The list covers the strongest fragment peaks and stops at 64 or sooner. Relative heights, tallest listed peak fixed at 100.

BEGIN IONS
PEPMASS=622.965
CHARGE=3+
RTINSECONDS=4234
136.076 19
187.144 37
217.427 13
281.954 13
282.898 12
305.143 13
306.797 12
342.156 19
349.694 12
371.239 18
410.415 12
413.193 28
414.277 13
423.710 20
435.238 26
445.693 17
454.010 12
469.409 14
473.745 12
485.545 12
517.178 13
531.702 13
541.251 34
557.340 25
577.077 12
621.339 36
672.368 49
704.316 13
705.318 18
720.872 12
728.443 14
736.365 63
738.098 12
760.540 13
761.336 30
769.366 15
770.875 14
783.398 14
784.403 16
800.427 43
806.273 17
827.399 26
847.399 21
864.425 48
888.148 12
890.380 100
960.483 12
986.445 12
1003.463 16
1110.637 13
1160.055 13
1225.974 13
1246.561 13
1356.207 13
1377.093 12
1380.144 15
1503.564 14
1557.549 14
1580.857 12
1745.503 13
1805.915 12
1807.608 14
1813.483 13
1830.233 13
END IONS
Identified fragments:
435.238: y3
621.339: y5
736.365: y6
864.425: y7
342.156: b3
413.193: b4
541.251: b5
704.316: b6
761.336: b7
890.380: b8
445.693: b8(2+)
1003.463: b9
371.239: y3-CH4SO
557.340: y5-CH4SO
672.368: y6-CH4SO
800.427: y7-CH4SO
847.399: y7-NH3
423.710: y7-H2O(2+)
960.483: y8-NH3
986.445: b9-NH3
136.076: immonium Y
Shortlist:
1) GHFAQYGEIQDSVIM(ox)R (confidence 99%)
Explained intensity: 52% | Measured neutral mass: 1865.873 Da

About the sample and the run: Taxon: Chlamydomonas reinhardtii. Sample details: material: soluble secretome of mating gametes; extract: SDS-PAGE gel slice, tryptic digest. Digestion protease: trypsin. Note that the instrument was Orbitrap Fusion.